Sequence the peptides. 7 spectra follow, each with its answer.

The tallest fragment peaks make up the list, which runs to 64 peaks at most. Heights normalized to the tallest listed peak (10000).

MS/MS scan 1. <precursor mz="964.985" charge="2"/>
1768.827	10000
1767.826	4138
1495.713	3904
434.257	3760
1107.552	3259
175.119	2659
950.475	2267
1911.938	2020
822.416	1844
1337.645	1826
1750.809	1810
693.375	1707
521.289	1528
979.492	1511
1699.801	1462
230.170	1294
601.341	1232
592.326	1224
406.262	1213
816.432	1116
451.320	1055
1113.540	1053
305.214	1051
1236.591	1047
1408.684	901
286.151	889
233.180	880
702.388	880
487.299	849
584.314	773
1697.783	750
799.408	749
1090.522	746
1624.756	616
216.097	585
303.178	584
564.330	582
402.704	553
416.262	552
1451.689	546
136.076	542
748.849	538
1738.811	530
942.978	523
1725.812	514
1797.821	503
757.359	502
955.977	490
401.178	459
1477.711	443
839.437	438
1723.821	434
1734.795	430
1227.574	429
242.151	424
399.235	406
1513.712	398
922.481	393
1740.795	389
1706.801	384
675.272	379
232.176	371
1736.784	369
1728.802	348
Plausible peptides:
  [TMTpro]-ESATEQYNTNALQR (99%)
Mods: a TMTpro tag on the N-terminus
Theoretical neutral mass: 1927.9560 Da
Peaks accounted for: 1495.71 y13+; 434.26 b1+; 1107.55 y9+; 175.12 y1+; 950.48 b6+; 822.42 b5+; 1337.65 y11+; 693.38 b4+; 521.29 b2+; 979.49 y8+; 601.34 y5+; 592.33 b3+; 406.26 a1+; 816.43 y7+; 1113.54 b7+; 305.21 whole tag; 1236.59 y10+; 1408.68 y12+; 286.15 y2-NH3+; 702.39 y6+; 487.30 y4+; 584.31 y5-NH3+; 799.41 y7-NH3+; 1090.52 y9-NH3+; 216.10 internal NT; 303.18 y2+; 564.33 a3+; 416.26 y3+; 136.08 immonium Y; 955.98 p-H2O++; 401.18 internal NTNA; 1477.71 y13-H2O+; 1227.57 b8+; 242.15 internal LQ; 399.24 y3-NH3+; 1513.71 b11+; 922.48 a6+

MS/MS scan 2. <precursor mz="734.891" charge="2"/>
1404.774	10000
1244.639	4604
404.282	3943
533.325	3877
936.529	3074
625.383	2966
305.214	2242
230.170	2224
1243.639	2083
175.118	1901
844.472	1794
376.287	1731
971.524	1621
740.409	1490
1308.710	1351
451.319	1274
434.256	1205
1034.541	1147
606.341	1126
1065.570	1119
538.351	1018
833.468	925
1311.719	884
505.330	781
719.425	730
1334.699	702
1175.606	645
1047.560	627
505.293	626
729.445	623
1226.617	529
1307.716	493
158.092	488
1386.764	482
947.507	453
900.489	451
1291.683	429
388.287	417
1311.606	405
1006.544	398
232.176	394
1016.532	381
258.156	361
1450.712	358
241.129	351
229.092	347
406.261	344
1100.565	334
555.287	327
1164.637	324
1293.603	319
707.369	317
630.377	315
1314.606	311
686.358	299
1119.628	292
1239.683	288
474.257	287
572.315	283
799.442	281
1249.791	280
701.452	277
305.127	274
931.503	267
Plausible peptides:
  [TMTpro]-EATLNNSLM[Oxidation]R (90%)
Mods: a TMTpro tag on the N-terminus and oxidation on M9
Theoretical neutral mass: 1467.7676 Da
Species: Mus musculus
Peaks accounted for: 305.21 whole tag; 175.12 y1+; 971.52 y9-CH4SO+; 434.26 b1+; 1034.54 b7+; 606.34 b3+; 833.47 b5+; 719.43 b4+; 505.29 b2+; 158.09 y1-NH3+; 947.51 b6+; 900.49 y8-CH4SO+; 1006.54 a7+; 1016.53 b7-H2O+; 258.16 y2-CH4SO+; 406.26 a1+; 686.36 y6-CH4SO+; 572.32 y5-CH4SO+; 799.44 y7-CH4SO+; 305.13 y2-NH3+

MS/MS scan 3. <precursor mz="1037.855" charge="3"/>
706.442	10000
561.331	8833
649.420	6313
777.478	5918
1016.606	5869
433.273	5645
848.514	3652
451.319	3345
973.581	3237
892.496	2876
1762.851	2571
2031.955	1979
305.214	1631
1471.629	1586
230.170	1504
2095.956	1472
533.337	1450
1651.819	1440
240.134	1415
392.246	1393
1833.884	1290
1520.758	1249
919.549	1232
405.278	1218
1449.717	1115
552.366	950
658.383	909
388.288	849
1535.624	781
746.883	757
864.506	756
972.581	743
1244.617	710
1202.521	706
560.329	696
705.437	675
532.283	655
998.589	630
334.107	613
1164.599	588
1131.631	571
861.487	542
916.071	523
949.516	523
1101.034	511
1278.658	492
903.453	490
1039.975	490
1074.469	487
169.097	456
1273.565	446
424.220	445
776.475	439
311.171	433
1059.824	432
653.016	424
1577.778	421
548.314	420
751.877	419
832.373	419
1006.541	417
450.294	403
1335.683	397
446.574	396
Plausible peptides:
  [TMTpro]-QQPPHGGGTGGGGGAGGQAM[Oxidation]DPAAAGPTK[TMTpro] (99%)
Mods: a TMTpro tag on the N-terminus, oxidation on M20 and a TMTpro tag on K29
Theoretical neutral mass: 3110.5449 Da
Species: Mus musculus
Peaks accounted for: 706.44 y4+; 561.33 b2+; 649.42 y3+; 777.48 y5+; 1016.61 y8+; 433.27 b1+; 848.51 y6+; 451.32 y1+; 892.50 b5+; 1762.85 b18+; 2031.96 y21-NH3+; 305.21 whole tag; 2095.96 b21+; 533.34 a2+; 240.13 internal PAA; 1833.88 b19+; 1520.76 b15+; 919.55 y7+; 405.28 a1+; 1449.72 b14+; 552.37 y2+; 658.38 b3+; 532.28 b8++; 998.59 y8-H2O+; 334.11 internal AM[Oxidation]D; 1164.60 b9+; 1131.63 y9+; 949.52 b6+; 1278.66 b11+; 1039.98 b21-NH3++; 169.10 internal PA; 311.17 internal PAAA; 1577.78 b16+; 751.88 b15-H2O++; 1006.54 b7+; 1335.68 b12+

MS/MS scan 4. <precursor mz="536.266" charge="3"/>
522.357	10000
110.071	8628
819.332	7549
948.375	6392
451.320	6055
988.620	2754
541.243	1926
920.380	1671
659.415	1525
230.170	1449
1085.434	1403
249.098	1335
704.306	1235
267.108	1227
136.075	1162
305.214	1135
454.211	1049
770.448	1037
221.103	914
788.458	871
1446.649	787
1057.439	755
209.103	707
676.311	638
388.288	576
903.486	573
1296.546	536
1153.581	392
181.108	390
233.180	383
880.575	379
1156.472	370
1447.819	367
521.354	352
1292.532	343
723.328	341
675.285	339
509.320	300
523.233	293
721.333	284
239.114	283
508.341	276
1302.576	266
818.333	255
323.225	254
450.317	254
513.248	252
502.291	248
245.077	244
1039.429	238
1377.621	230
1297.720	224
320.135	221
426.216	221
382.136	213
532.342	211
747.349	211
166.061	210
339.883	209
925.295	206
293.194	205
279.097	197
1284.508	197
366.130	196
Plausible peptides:
  [+304.2071]-C[+45.9877]SYDEHAK[+304.2071] (90%)
Species: Mus musculus
Peaks accounted for: 522.36 y2+; 110.07 immonium H; 819.33 b4+; 948.38 b5+; 451.32 y1+; 541.24 b2+; 920.38 a5+; 659.42 y3+; 1085.43 b6+; 249.10 internal EH-H2O; 704.31 b3+; 267.11 internal EH; 136.08 immonium Y; 305.21 whole tag; 454.21 b1+; 770.45 y4-H2O+; 788.46 y4+; 1057.44 a6+; 209.10 internal HA; 676.31 a3+; 903.49 y5+; 1153.58 y7+; 181.11 internal HA-CO; 1156.47 b7+; 523.23 b2-H2O+; 239.11 internal EH-CO; 513.25 a2+; 245.08 internal DE; 426.22 a1+; 382.14 internal DEH; 279.10 internal YD; 366.13 internal SYD

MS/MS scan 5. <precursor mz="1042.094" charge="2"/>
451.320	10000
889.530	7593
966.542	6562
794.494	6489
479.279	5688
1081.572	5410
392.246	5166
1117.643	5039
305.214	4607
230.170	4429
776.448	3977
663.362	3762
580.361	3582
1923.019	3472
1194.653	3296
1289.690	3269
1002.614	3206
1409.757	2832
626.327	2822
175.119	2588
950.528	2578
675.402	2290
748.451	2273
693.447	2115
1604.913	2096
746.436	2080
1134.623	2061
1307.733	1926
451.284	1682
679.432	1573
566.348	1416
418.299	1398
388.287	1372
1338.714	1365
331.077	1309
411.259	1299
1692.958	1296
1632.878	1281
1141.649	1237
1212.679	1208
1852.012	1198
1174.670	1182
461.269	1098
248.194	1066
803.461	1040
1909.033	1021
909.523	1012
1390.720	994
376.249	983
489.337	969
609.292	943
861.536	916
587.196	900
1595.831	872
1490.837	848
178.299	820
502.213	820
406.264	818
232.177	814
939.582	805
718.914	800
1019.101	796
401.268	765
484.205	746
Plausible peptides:
  [TMTpro]-SSPSLLIDGDTLEK[TMTpro] (99%)
Mods: a TMTpro tag on the N-terminus and a TMTpro tag on K14
Theoretical neutral mass: 2082.1705 Da
Species: Mus musculus
Peaks accounted for: 451.32 y1+; 889.53 b6+; 966.54 y6+; 794.49 y4+; 479.28 b2+; 1081.57 y7+; 392.25 b1+; 1117.64 b8+; 305.21 whole tag; 776.45 b5+; 663.36 b4+; 580.36 y2+; 1194.65 y8+; 1289.69 b10+; 1002.61 b7+; 748.45 a5+; 693.45 y3+; 1604.91 y12+; 1307.73 y9+; 451.28 a2+; 411.26 internal PSLL; 1632.88 b13+; 1174.67 b9+; 461.27 b2-H2O+; 909.52 y5+; 861.54 a6+; 1490.84 y11-NH3+

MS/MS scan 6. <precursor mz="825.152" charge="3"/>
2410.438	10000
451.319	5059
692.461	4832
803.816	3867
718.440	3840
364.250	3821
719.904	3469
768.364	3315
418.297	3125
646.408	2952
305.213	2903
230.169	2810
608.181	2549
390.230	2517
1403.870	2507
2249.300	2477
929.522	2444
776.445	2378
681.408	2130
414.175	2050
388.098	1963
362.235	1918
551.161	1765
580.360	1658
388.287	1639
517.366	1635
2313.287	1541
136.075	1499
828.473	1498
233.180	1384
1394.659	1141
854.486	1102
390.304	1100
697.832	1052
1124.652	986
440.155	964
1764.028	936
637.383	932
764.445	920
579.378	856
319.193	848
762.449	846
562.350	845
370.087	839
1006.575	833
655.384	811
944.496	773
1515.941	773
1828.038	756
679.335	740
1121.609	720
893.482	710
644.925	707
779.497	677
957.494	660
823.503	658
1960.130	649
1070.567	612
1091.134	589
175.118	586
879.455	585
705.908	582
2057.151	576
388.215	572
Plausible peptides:
  [TMTpro]-IVEPLK[TMTpro]DIETM[Oxidation]EK[TMTpro] (98%)
Mods: a TMTpro tag on the N-terminus, a TMTpro tag on K6, oxidation on M11 and a TMTpro tag on K13
Theoretical neutral mass: 2472.4331 Da
Species: Mus musculus
Peaks accounted for: 451.32 y1+; 803.82 p-CH4SO+++; 418.30 b1+; 646.41 b3+; 305.21 whole tag; 1403.87 b7+; 580.36 y2+; 517.37 b2+; 390.30 a1+; 1764.03 y10-CH4SO+; 764.45 y4-CH4SO+; 562.35 y2-H2O+; 1006.58 y6-CH4SO+; 1828.04 y10+; 893.48 y5-CH4SO+; 644.93 b6++; 957.49 y5+; 823.50 b9++; 1070.57 y6+

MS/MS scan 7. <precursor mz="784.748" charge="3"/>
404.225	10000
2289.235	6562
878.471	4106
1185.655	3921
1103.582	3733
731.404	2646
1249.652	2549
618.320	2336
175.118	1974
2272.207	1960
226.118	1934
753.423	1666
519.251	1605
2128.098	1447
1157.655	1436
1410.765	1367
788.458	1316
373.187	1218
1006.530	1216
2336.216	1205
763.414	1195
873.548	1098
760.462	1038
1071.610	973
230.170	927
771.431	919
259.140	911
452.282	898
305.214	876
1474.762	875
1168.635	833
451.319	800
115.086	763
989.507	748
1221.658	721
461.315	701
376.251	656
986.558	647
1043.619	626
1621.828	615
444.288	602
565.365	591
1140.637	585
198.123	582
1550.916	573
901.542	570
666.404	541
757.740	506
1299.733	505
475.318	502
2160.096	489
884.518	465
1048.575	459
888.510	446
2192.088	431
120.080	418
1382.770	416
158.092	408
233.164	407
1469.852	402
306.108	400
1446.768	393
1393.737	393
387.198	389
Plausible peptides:
  [TMTpro]-RPTELM[Oxidation]SNPQFIVDGATR (99%)
Mods: a TMTpro tag on the N-terminus and oxidation on M6
Theoretical neutral mass: 2351.2228 Da
Species: Mus musculus
Peaks accounted for: 404.23 y4+; 878.47 y8+; 1185.66 b8-CH4SO+; 1103.58 y10+; 731.40 y7+; 1249.65 b8+; 618.32 y6+; 175.12 y1+; 226.12 internal PQ; 519.25 y5+; 1410.77 b10-CH4SO+; 788.46 b4+; 373.19 internal PQF; 1006.53 y9+; 763.41 p-CH4SO+++; 873.55 a5+; 760.46 a4+; 1071.61 b7-CH4SO+; 771.43 b4-NH3+; 259.14 y2-NH3+; 305.21 whole tag; 1474.76 b10+; 989.51 y9-NH3+; 1221.66 a8+; 461.32 b1+; 1621.83 b11+; 198.12 internal PQ-CO; 901.54 b5+; 2160.10 b17-H2O+; 884.52 b5-NH3+; 1048.58 b6+; 120.08 immonium F; 158.09 y1-NH3+; 1446.77 a10+; 387.20 y4-NH3+

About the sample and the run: The sample material stems from Mus musculus. Proteolysis: trypsin. The peptides were measured on Orbitrap Fusion Lumos.